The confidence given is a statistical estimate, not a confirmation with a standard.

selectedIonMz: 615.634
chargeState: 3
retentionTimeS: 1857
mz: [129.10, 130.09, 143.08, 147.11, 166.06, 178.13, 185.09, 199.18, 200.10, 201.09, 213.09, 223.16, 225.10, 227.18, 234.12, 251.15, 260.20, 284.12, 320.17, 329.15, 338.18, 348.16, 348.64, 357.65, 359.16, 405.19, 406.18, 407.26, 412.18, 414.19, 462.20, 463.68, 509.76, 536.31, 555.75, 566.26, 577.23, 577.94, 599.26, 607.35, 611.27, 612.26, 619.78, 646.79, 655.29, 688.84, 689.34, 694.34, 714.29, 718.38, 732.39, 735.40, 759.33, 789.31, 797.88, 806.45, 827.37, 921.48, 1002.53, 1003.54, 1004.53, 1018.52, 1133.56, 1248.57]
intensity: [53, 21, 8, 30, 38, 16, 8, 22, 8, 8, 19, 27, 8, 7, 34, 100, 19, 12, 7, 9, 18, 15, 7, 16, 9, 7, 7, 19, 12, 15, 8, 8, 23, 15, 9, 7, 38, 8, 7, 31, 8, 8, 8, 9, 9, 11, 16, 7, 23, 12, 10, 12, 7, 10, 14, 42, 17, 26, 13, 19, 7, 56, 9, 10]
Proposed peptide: LHSMKDDPDAQAEFLK (99%)
PTMs: none | Matched intensity: 71% | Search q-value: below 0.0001 | Order taken from the database: none
Ion assignments:
  129.10 y1-H2O
  130.09 y1-NH3
  147.11 y1
  185.09 internal-DP-CO
  200.10 internal-AQ
  201.09 internal-AE
  213.09 internal-DP
  223.16 a2
  225.10 internal-HS
  251.15 b2
  260.20 y2
  284.12 internal-PDA
  320.17 b3-H2O
  329.15 internal-QAE
  338.18 b3
  348.16 internal-AEF
  359.16 internal-KDD
  405.19 b7-H2O++
  407.26 y3
  412.18 internal-PDAQ
  414.19 b7++
  462.20 internal-SMKD
  509.76 y9++
  536.31 y4
  555.75 b10++
  577.94 y15+++
  607.35 y5
  611.27 b11-NH3++
  612.26 internal-PDAQAE
  619.78 b11++
  655.29 b12++
  688.84 y12++
  689.34 y12++ isotope
  694.34 b6-H2O
  718.38 y6-NH3
  735.40 y6
  797.88 y14++
  806.45 y7
  827.37 b7
  921.48 y8
  1018.52 y9
  1133.56 y10
  1248.57 y11

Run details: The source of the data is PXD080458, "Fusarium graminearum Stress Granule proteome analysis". Source organism: Fusarium graminearum. Sample details: extract: stress granule-enriched fraction. Protein cleavage by trypsin. Instrument = Q Exactive.